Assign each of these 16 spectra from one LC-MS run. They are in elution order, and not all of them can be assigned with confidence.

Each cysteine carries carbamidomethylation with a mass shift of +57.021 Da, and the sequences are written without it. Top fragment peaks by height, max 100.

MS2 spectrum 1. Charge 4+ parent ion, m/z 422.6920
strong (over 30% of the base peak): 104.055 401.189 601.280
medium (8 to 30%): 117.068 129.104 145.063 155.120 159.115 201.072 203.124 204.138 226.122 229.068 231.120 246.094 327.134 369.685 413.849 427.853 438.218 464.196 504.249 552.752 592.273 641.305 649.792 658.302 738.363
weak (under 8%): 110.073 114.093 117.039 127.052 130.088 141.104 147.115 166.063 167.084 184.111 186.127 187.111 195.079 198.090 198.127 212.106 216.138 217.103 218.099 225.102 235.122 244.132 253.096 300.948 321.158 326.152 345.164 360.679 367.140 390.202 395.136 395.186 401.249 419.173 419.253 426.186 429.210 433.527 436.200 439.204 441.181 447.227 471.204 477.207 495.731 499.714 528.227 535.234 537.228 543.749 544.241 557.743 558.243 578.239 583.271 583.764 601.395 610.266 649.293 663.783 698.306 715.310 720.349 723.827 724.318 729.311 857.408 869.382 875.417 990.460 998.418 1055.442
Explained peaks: 104.055: Imm-M | 110.073: Imm-H | 127.052: b2 | 129.104: y1-H2O | 130.088: y1-NH3 | 147.115: y1 | 184.111: int. NP-CO | 186.127: y2-H2O | 187.111: y2-NH3 | 198.127: a3 | 204.138: y2 | 212.106: int. NP | 225.102: int. DH-CO | 226.122: b3 | 235.122: int. HP | 253.096: int. DH | 321.158: y7^2 | 326.152: int. NPN | 327.134: int. PND | 360.679: y8-H2O^2 | 367.140: int. NDH | 369.685: y8^2 | 390.202: y4 | 401.189: y12^3 | 429.210: y5-H2O | 433.527: b13^3 | 438.218: y9^2 | 439.204: y13^3 | 441.181: int. NPND | 447.227: y5 | 464.196: int. PNDH | 495.731: y10^2 | 504.249: y6 | 535.234: int. PHGGGE | 543.749: y11-H2O^2 | 544.241: y16^3 | 552.752: y11^2 | 592.273: y12-H2O^2 | 601.280: y12^2 | 641.305: y7 | 649.293: y13-H2O^2 | 658.302: y13^2 | 698.306: b7 | 720.349: y8-H2O | 738.363: y8 | 857.408: y9-H2O | 875.417: y9 | 990.460: y10
Likeliest peptide: GS(-h2o)VM(ox)NPNDHPHGGGEGK
Match confidence: very weak
Not ruled out: GSVM(ox)NPND(-h2o)HPHGGGEGK [very weak]
The fragments leave the site open.
Neutral mass: 1686.739 Da

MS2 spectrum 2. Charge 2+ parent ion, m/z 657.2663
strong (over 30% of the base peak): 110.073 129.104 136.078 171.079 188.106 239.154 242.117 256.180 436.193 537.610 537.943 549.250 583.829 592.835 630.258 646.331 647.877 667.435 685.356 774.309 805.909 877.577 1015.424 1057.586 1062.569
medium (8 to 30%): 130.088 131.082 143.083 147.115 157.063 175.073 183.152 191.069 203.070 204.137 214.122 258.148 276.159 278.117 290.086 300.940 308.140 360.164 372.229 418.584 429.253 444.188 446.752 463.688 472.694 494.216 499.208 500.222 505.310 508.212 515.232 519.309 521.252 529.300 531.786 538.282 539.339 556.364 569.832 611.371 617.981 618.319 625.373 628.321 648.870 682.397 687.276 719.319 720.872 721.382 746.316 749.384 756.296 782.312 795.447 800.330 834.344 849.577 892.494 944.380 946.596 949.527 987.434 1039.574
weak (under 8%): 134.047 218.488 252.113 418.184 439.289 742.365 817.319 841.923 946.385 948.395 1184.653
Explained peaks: 110.073: Imm-H | 134.047: y1 | 136.078: Imm-Y | 175.073: a2 | 191.069: y2 | 203.070: b2 | 817.319: y7-NH3 | 834.344: y7 | 948.395: y8
Likeliest peptide: SDYNYNHQTGD
Match confidence: weak
Neutral mass: 1312.518 Da

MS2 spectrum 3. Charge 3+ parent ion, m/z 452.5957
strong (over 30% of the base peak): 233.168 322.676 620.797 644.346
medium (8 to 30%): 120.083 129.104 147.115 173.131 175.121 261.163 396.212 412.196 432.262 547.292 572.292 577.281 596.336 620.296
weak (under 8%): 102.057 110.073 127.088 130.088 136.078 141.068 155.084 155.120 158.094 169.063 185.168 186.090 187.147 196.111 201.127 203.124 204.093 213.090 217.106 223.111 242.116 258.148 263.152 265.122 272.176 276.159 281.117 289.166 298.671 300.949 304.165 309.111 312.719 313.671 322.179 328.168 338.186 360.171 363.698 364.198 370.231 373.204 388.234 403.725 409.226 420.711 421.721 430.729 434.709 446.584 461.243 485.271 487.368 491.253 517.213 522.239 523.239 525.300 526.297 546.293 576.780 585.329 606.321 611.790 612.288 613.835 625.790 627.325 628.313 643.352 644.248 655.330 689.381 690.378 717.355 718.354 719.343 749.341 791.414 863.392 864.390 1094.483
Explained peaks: 110.073: Imm-H | 120.083: Imm-F | 129.104: y1-H2O | 130.088: y1-NH3 | 147.115: y1 | 312.719: y5^2 | 370.231: y6^2 | 434.709: b8^2 | 446.584: precursor-NH3^3 | 487.368: y4 | 491.253: b9^2 | 585.329: y10^2 | 613.835: y11^2
Likeliest peptide: KGPFADDHLVKK via the M+1 peak
Match confidence: moderate
Neutral mass: 1354.765 Da (M+1 peak)

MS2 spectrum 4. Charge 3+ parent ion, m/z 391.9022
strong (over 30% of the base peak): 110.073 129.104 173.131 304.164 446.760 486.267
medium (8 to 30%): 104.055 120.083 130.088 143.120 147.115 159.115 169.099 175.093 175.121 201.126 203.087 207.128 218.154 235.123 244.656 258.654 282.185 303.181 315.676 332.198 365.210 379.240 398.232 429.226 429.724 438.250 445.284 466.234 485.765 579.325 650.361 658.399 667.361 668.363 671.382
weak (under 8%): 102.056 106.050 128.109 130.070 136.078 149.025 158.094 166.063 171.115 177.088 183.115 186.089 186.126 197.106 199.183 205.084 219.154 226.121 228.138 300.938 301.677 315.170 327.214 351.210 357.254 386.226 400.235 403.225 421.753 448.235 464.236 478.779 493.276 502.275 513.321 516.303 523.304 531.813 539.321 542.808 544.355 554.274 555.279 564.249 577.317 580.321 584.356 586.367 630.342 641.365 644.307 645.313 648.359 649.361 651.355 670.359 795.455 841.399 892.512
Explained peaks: no ion series assigned
Likeliest peptide: not identified
Neutral mass: 1172.685 Da

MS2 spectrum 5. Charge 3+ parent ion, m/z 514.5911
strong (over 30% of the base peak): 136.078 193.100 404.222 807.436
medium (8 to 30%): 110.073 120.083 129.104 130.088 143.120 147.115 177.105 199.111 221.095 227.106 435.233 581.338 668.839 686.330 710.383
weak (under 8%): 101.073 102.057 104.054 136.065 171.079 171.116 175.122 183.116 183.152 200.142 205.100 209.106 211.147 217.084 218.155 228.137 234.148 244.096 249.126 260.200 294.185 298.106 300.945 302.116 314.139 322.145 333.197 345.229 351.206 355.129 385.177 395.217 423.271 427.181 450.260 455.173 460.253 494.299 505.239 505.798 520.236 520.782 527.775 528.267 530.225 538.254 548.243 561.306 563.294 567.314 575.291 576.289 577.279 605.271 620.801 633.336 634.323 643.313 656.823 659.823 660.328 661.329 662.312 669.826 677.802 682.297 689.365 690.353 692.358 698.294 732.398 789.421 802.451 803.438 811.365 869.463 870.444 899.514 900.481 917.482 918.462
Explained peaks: 102.057: Imm-E | 104.054: Imm-M | 110.073: Imm-H | 143.120: a2 | 171.116: b2 | 175.122: y1 | 345.229: y3 | 527.775: y9^2 | 561.306: y5 | 563.294: y10^2 | 686.330: y12^2 | 690.353: y6 | 803.438: y7 | 917.482: y8
Likeliest peptide: AVMDAHNLETN(deam)GIR
Match confidence: strong
Elemental formula: C63H104N20O23S; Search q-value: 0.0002; Neutral mass: 1540.751 Da

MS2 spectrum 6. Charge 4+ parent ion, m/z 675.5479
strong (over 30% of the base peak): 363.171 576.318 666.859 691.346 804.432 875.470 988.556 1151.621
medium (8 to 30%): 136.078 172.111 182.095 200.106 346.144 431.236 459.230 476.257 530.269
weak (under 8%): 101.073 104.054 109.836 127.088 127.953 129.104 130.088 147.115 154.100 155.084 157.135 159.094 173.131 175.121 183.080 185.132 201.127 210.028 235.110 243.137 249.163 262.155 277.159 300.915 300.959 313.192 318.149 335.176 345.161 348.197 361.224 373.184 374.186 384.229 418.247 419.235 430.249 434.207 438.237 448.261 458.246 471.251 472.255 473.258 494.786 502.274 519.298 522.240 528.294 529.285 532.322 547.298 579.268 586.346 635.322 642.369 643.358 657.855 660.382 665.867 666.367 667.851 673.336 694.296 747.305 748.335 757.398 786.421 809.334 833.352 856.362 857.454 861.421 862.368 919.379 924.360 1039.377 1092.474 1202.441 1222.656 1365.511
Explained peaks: 104.054: Imm-M | 129.104: y1-H2O | 130.088: y1-NH3 | 136.078: Imm-Y | 147.115: y1 | 159.094: Imm-W | 173.131: a2 | 201.127: b2 | 579.268: y4 | 635.322: b5 | 694.296: y5 | 747.305: y11^2 | 833.352: y19^3 | 861.421: b7 | 862.368: y20^3 | 919.379: y14^2 | 924.360: y7 | 1039.377: y8 | 1202.441: y9 | 1365.511: y10
Likeliest peptide: LSYRDPENTEKYYDDDDMWDK via the M+1 peak
Match confidence: strong
Elemental formula: C117H164N28O44S; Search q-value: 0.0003; Neutral mass: 2698.162 Da (M+1 peak)

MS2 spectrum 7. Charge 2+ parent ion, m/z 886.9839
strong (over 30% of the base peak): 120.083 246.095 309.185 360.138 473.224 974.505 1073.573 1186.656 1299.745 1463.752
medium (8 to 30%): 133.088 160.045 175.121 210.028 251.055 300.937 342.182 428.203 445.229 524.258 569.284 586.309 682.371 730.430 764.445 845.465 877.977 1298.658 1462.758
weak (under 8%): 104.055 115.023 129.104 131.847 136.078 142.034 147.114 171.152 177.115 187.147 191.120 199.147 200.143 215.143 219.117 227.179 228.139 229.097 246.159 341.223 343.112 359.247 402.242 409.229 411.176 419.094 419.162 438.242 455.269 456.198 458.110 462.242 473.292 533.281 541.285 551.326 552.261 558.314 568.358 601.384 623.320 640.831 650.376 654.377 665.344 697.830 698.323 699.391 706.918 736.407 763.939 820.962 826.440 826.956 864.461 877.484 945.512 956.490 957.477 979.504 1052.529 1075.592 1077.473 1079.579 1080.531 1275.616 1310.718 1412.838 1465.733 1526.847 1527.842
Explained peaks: 104.055: Imm-M | 175.121: y1 | 200.143: int. NI-CO | 227.179: int. IL | 228.139: int. NI | 229.097: int. NN | 246.095: b2 | 246.159: y2 | 341.223: int. NIL | 342.182: int. NNI | 343.112: b3-NH3 | 359.247: y3 | 360.138: b3 | 445.229: a4 | 455.269: int. NNIL | 456.198: b4-NH3 | 473.224: b4 | 473.292: y4 | 558.314: a5 | 569.284: b5-NH3 | 586.309: b5 | 601.384: y5 | 650.376: y11^2 | 682.371: b6-NH3 | 699.391: b6 | 706.918: y12^2 | 730.430: y6 | 763.939: y13^2 | 764.445: y13^2 13C | 820.962: y14^2 | 845.465: y7 | 877.484: precursor-H2O^2 | 877.977: precursor-NH3^2 | 956.490: y8-H2O | 957.477: y8-NH3 | 974.505: y8 | 1073.573: y9 | 1186.656: y10 | 1299.745: y11 | 1412.838: y12
Likeliest peptide: MNNILLVEDEKNLAR via the M+1 peak
Match confidence: very strong
Elemental formula: C75H130N22O25S; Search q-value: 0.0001; Neutral mass: 1771.953 Da (M+1 peak)

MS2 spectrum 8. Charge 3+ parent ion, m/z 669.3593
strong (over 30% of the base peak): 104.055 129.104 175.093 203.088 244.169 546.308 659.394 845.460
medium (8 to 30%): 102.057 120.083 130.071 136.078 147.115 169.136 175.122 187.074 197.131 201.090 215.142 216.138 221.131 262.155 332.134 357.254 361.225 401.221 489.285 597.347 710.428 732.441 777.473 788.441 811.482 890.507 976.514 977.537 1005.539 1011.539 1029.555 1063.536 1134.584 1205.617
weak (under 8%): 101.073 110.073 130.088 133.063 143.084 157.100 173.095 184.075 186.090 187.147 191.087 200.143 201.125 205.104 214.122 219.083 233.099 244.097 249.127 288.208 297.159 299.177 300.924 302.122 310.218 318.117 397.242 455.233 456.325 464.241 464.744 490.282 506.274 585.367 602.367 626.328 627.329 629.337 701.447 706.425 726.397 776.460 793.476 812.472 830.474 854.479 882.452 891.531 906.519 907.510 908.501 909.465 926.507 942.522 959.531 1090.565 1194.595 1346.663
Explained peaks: 101.073: Imm-Q | 102.057: Imm-E | 104.055: Imm-M | 169.136: int. PV-CO | 175.122: y1 | 186.090: int. GQ | 187.074: int. GE | 187.147: int. IT-CO | 191.087: int. MS-CO | 197.131: int. PV | 205.104: int. TM-CO | 215.142: int. IT | 216.138: b2 | 219.083: int. MS | 233.099: int. TM | 262.155: y2 | 299.177: b6^2 | 310.218: int. PVI | 318.117: int. MGE | 361.225: y3 | 397.242: b8-H2O^2 | 401.221: b4 | 489.285: y4 | 506.274: b10-H2O^2 | 546.308: y5 | 597.347: b6 | 659.394: y6 | 710.428: b7 | 788.441: y7 | 793.476: b8-H2O | 811.482: b8 | 845.460: y8 | 942.522: b9 | 1011.539: b10-H2O | 1029.555: b10 | 1063.536: y10 | 1346.663: b13
Likeliest peptide: SKGQPVITMSMGELGQVSR via the M+1 peak
Match confidence: very strong
Elemental formula: C83H145N25O28S2; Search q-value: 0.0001; Neutral mass: 2005.056 Da (M+1 peak)

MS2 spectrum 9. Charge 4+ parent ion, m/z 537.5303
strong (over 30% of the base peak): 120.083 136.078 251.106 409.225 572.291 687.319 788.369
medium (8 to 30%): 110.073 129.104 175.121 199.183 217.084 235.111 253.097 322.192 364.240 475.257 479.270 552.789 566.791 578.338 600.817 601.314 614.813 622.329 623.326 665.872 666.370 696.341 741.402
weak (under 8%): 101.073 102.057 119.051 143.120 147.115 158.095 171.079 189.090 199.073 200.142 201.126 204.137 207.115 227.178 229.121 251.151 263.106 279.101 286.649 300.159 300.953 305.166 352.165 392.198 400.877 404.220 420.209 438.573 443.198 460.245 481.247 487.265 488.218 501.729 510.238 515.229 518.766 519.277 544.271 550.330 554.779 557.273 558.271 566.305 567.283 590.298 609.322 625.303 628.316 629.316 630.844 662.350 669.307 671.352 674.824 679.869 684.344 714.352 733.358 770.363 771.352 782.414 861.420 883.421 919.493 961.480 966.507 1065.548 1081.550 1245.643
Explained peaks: 110.073: Imm-H | 120.083: Imm-F | 136.078: Imm-Y | 158.095: y1-NH3 | 175.121: y1 | 189.090: int. TD-CO | 199.073: int. TD-H2O | 199.183: a2 | 207.115: int. SF-CO | 217.084: int. TD | 227.178: b2 | 235.111: int. SF | 251.106: int. YS | 253.097: int. HD | 263.106: int. DF | 279.101: int. DY | 286.649: y4^2 | 305.166: y2-NH3 | 322.192: y2 | 352.165: int. HDV | 364.240: b3 | 392.198: y3-NH3 | 409.225: y3 | 479.270: b4 | 487.265: b12^3 | 515.229: int. HDVY | 566.305: b9^2 | 572.291: y4 | 578.338: b5 | 614.813: b10-NH3^2 | 623.326: b10^2 | 669.307: y5-H2O | 671.352: b11-NH3^2 | 679.869: b11^2 | 687.319: y5 | 741.402: b6 | 770.363: y6-H2O | 788.369: y6 | 883.421: y14-NH3^2 | 1245.643: b10
Likeliest peptide: LLHDVYKDFNITDYSFR via the M+1 peak
Match confidence: very strong
Elemental formula: C100H144N24O29; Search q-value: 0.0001; Neutral mass: 2146.092 Da (M+1 peak)

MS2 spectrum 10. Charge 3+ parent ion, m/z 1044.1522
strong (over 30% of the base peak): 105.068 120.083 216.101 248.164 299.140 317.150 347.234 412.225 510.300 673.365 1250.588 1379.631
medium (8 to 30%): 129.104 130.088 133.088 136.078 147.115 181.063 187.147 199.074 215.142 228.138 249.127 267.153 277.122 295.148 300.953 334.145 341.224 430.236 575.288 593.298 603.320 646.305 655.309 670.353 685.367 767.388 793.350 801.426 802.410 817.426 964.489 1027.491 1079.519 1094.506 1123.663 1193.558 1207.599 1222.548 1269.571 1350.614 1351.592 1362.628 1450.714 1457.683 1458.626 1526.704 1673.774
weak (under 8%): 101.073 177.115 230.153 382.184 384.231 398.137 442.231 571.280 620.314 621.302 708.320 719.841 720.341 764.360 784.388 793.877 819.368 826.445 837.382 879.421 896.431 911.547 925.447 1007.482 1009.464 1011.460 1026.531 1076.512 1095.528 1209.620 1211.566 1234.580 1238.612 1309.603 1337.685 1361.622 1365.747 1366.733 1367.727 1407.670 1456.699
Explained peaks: 101.073: Imm-Q | 120.083: Imm-F | 129.104: y1-H2O | 130.088: y1-NH3 | 136.078: Imm-Y | 147.115: y1 | 187.147: int. TL-CO | 199.074: b2-NH3 | 215.142: int. TL | 216.101: b2 | 230.153: y2-H2O | 248.164: y2 | 249.127: int. FE-CO | 267.153: int. FF-CO | 277.122: int. FE | 295.148: int. FF | 299.140: b3-H2O | 317.150: b3 | 334.145: int. FEG | 347.234: y3 | 382.184: int. SFF | 412.225: b4-H2O | 430.236: b4 | 510.300: y4 | 575.288: b5-H2O | 593.298: b5 | 646.305: b11-H2O^2 | 655.309: b11^2 | 673.365: y5 | 719.841: b12-H2O^2 | 720.341: b12-H2O^2 13C | 801.426: y6 | 819.368: b7-H2O | 837.382: y13^2 | 964.489: y7 | 1009.464: y16-H2O^2 | 1076.512: b9-H2O | 1079.519: y8 | 1094.506: b9 | 1193.558: y9 | 1211.566: y19^2 | 1250.588: y10 | 1309.603: b11 | 1350.614: y21^2 | 1361.622: y11-H2O | 1362.628: y11-H2O 13C | 1379.631: y11 | 1457.683: y23^2 | 1526.704: y12 | 1673.774: y13
Likeliest peptide: SQTLYDEKEQSFFFEGNDYQYYVTK via the M+1 peak
Match confidence: very strong
Elemental formula: C144H197N31O48; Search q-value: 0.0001; Neutral mass: 3129.435 Da (M+1 peak)

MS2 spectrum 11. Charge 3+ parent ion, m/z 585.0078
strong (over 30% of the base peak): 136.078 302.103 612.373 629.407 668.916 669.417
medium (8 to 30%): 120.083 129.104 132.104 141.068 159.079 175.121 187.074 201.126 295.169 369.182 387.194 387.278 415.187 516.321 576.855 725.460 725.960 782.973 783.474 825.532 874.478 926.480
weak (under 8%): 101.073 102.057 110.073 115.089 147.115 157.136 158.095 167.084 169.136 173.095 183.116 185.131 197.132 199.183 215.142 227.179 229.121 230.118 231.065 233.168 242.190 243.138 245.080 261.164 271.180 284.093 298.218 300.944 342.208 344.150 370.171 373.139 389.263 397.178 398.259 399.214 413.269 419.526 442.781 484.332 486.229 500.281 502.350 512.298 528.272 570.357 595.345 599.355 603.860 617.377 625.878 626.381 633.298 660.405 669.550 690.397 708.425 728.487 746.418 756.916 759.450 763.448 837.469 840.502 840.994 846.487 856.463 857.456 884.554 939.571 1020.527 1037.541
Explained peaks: 102.057: Imm-E | 157.136: int. IA-CO | 158.095: y1-NH3 | 159.079: a2 | 169.136: int. PV-CO | 175.121: y1 | 185.131: int. IA | 187.074: b2 | 197.132: int. PV | 199.183: int. II-CO | 201.126: int. DI-CO | 215.142: int. LE-CO | 227.179: int. II | 229.121: int. DI | 231.065: int. DD | 243.138: int. LE | 271.180: y2-NH3 | 284.093: b3-H2O | 298.218: int. IIA | 302.103: b3 | 342.208: int. DII | 344.150: int. DDI | 387.194: a4 | 387.278: y3 | 397.178: b4-H2O | 398.259: int. IAGR | 399.214: int. AGRN | 413.269: y7^2 | 415.187: b4 | 500.281: a5 | 516.321: y4 | 528.272: b5 | 576.855: y10^2 | 603.860: y11-NH3^2 | 612.373: y11^2 | 629.407: y5 | 660.405: y12-NH3^2 | 668.916: y12^2 | 669.417: y12^2 13C | 725.460: y13^2 | 725.960: y13^2 13C | 782.973: y14^2 | 783.474: y14^2 13C | 825.532: y7 | 926.480: b9 | 939.571: y8
Likeliest peptide: ADDIIAGRNPVLEVLR via the M+2 peak
Match confidence: very strong
Elemental formula: C76H131N23O24; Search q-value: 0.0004; Neutral mass: 1752.002 Da (M+2 peak)

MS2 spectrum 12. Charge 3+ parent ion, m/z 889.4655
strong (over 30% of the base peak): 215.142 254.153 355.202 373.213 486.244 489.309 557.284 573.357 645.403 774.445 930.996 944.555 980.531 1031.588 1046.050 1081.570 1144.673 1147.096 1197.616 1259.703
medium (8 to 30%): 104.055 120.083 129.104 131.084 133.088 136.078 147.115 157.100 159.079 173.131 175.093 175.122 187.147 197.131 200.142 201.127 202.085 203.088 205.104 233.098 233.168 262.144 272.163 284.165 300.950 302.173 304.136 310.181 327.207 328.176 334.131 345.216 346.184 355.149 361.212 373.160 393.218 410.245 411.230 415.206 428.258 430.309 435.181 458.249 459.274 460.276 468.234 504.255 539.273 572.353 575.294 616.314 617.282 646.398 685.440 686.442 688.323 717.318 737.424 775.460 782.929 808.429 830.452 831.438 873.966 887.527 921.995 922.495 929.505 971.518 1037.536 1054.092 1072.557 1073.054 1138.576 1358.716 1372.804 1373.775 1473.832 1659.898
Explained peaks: 104.055: Imm-M | 129.104: y1-H2O | 131.084: a2 | 147.115: y1 | 157.100: int. GV | 159.079: b2 | 173.131: int. SL-CO | 175.093: int. MA-CO | 187.147: int. LT-CO | 197.131: int. LT-H2O | 201.127: int. SL | 202.085: int. NS | 203.088: int. MA | 205.104: int. TM-CO | 215.142: int. LT | 233.098: int. TM | 254.153: b3-H2O | 262.144: y2 | 272.163: b3 | 284.165: int. SLT-H2O | 302.173: int. SLT | 304.136: int. TMA | 328.176: int. LTM-H2O | 334.131: int. MAM | 345.216: a4 | 346.184: int. LTM | 355.202: b4-H2O | 361.212: y3 | 373.213: b4 | 435.181: int. TMAM | 486.244: b5-H2O | 489.309: y4 | 504.255: b5 | 557.284: b6-H2O | 575.294: b6 | 645.403: y6 | 688.323: b7-H2O | 737.424: y14^2 | 774.445: y7 | 830.452: y16^2 | 873.966: y17^2 | 887.527: y8 | 921.995: y18-H2O^2 | 922.495: y18-H2O^2 13C | 930.996: y18^2 | 944.555: y9 | 971.518: y19-H2O^2 | 980.531: y19^2 | 1031.588: y10 | 1037.536: y20-NH3^2 | 1046.050: y20^2 | 1072.557: y21-H2O^2 | 1073.054: y21-NH3^2 | 1081.570: y21^2 | 1138.576: y22-NH3^2 | 1144.673: y11 | 1147.096: y22^2 | 1197.616: y23^2 | 1259.703: y12 | 1372.804: y13 | 1473.832: y14 | 1659.898: y16
Likeliest peptide: ASLTMAMVNSGETIDLSGIEGVKVDK via the M+1 peak
Match confidence: strong
Elemental formula: C112H193N29O41S2; Neutral mass: 2665.375 Da (M+1 peak)

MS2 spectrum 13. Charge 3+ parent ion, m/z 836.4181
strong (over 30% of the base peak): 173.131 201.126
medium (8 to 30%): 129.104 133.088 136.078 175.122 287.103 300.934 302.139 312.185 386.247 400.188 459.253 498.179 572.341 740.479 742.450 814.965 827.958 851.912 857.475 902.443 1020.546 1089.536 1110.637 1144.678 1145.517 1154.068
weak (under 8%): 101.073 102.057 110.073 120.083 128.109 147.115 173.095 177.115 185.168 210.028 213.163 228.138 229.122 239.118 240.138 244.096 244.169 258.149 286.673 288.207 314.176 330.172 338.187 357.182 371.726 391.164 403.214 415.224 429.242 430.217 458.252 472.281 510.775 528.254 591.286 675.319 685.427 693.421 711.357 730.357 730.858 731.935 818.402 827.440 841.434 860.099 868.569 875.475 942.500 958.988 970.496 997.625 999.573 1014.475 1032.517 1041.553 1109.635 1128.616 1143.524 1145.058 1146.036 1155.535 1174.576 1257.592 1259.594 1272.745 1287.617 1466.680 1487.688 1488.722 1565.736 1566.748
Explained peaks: 102.057: Imm-E | 110.073: Imm-H | 120.083: Imm-F | 136.078: Imm-Y | 173.131: a2 | 175.122: y1 | 201.126: b2 | 229.122: int. VE | 239.118: int. TH | 244.096: int. EN | 286.673: y4^2 | 312.185: y2 | 330.172: b3 | 338.187: int. THV | 371.726: y6^2 | 391.164: int. ENF | 429.242: y7^2 | 459.253: y3 | 510.775: y8^2 | 572.341: y4 | 591.286: b5 | 685.427: y5 | 742.450: y6 | 851.912: y14^2 | 857.475: y7 | 902.443: y15^2 | 958.988: y16^2 | 1020.546: y8 | 1032.517: y17^2 | 1041.553: b9 | 1089.536: y18^2 | 1145.058: y19-H2O^2 | 1154.068: y19^2 | 1466.680: y12 | 1487.688: b13 | 1565.736: y13 | 1566.748: y13 13C
Likeliest peptide: TVENFLTHVEN(-nh3)GYYDGLIFHR
Match confidence: moderate
Neutral mass: 2506.232 Da

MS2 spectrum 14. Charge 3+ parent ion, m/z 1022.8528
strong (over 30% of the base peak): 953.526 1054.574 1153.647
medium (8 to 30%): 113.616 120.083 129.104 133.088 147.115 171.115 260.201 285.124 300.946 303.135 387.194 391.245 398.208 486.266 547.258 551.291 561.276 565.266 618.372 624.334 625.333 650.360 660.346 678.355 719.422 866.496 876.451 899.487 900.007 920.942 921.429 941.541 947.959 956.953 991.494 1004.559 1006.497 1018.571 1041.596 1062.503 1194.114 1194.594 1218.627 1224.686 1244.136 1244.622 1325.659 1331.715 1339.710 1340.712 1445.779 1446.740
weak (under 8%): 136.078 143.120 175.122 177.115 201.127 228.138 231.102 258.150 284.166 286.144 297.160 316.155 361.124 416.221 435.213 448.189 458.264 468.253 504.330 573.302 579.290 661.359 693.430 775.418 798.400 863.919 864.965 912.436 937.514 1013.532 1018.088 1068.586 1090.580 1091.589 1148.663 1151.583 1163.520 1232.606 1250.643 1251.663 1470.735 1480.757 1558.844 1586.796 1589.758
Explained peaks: 120.083: Imm-F | 129.104: y1-H2O | 136.078: Imm-Y | 143.120: a2 | 147.115: y1 | 171.115: b2 | 258.150: b3 | 260.201: y2 | 286.144: int. DAV | 297.160: b4-H2O | 303.135: int. GSGT | 316.155: int. VSE | 387.194: int. EEK | 391.245: y3 | 398.208: b5-H2O | 416.221: b5 | 458.264: int. EKVT | 486.266: int. EEKV | 504.330: y4 | 551.291: a6 | 561.276: b6-H2O | 579.290: b6 | 618.372: y5 | 650.360: a7 | 660.346: b7-H2O | 661.359: y12-H2O^2 | 678.355: b7 | 719.422: y6 | 866.496: y7 | 921.429: b17^2 | 953.526: y8 | 1054.574: y9 | 1151.583: b11 | 1153.647: y10 | 1194.594: y21^2 | 1224.686: y11 | 1250.643: b12 | 1325.659: y23^2 | 1339.710: y12 | 1340.712: y12 13C
Likeliest peptide: IGSGTYVSEEKVTEN(deam)MDAVTSFTNLMLK via the M+1 peak
Match confidence: moderate
Not ruled out: IGSGTYVSEEKVTENMDAVTSFTNLMLK via the M+2 peak [very weak]
A deamidated peptide is hard to tell from a heavier isotope of the unmodified one.
Neutral mass: 3065.537 Da (M+1 peak)

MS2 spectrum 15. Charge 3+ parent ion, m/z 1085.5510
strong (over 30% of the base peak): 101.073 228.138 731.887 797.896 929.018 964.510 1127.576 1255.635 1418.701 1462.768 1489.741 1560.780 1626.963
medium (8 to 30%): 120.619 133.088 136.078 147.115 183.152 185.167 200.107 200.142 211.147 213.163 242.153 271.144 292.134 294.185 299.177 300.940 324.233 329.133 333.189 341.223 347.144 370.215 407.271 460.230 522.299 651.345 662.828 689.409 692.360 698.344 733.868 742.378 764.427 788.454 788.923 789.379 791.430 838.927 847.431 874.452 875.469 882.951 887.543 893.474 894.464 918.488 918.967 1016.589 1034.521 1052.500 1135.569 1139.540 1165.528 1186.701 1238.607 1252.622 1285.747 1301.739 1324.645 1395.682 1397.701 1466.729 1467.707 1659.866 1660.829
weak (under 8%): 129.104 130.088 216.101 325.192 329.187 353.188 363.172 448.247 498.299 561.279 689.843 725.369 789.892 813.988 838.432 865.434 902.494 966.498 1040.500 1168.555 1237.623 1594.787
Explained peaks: 101.073: Imm-Q | 129.104: y1-H2O | 130.088: y1-NH3 | 136.078: Imm-Y | 147.115: y1 | 200.107: int. AQ | 200.142: int. QV-CO | 216.101: int. SQ | 228.138: int. QV | 242.153: int. QL | 271.144: int. AAQ | 292.134: int. YQ | 294.185: y2 | 299.177: int. AQV | 329.133: b3-H2O | 329.187: int. SQL | 347.144: b3 | 363.172: int. AYQ | 370.215: int. VAAQ | 407.271: y3 | 460.230: b4 | 522.299: y4 | 561.279: b5 | 651.345: y5 | 662.828: b12^2 | 698.344: b13^2 | 733.868: b14^2 | 764.427: y6 | 789.379: b15-NH3^2 | 797.896: b15^2 | 838.432: b16-H2O^2 | 838.927: b16-H2O^2 13C | 847.431: b16^2 | 875.469: y7-H2O | 882.951: b17^2 | 893.474: y7 | 894.464: y15^2 | 964.510: y8 | 1040.500: b9 | 1127.576: y9 | 1168.555: b10 | 1237.623: y10-H2O | 1238.607: y10-NH3 | 1255.635: y10 | 1324.645: b12 | 1395.682: b13 | 1397.701: y25^2 | 1418.701: y11 | 1466.729: b14 | 1489.741: y12 | 1560.780: y13 | 1594.787: b15
Likeliest peptide: MSQLTDQVHQGVAAQVAAYQYAELEDLFK via the M+1 peak
Match confidence: very strong
Elemental formula: C144H221N37O47S; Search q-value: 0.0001; Neutral mass: 3253.631 Da (M+1 peak)

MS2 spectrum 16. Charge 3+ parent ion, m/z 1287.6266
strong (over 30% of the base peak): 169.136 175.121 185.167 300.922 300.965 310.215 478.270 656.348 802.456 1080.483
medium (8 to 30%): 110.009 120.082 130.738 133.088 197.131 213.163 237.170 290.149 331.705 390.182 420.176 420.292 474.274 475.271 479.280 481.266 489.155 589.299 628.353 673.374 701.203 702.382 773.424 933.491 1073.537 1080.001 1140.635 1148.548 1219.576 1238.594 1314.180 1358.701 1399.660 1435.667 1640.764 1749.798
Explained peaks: 120.082: Imm-F | 175.121: y1 | 290.149: y2 | 390.182: b4 | 474.274: y4 | 589.299: y5 | 656.348: b7-NH3 | 673.374: b7 | 702.382: y6 | 773.424: y7 | 1148.548: y10 | 1219.576: y11 | 1435.667: y13
Likeliest peptide: GFNAIGLPGTIDNDISGTDFTIGFDTACNTALDAIDR via the M+2 peak
Match confidence: weak
Not ruled out: GFNAIGLPGTIDN(deam)DISGTDFTIGFDTACNTALDAIDR via the M+1 peak [very weak]
A deamidated peptide is hard to tell from a heavier isotope of the unmodified one.
Neutral mass: 3859.858 Da (M+2 peak)

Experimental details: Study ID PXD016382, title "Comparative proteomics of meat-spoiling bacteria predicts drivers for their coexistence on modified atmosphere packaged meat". Recorded for this sample: material: bacterial cells; medium: meat simulation medium; time: exponential growth phase. For digestion, trypsin was used. For these measurements the instrument was Q Exactive HF-X and fragmentation was done by HCD.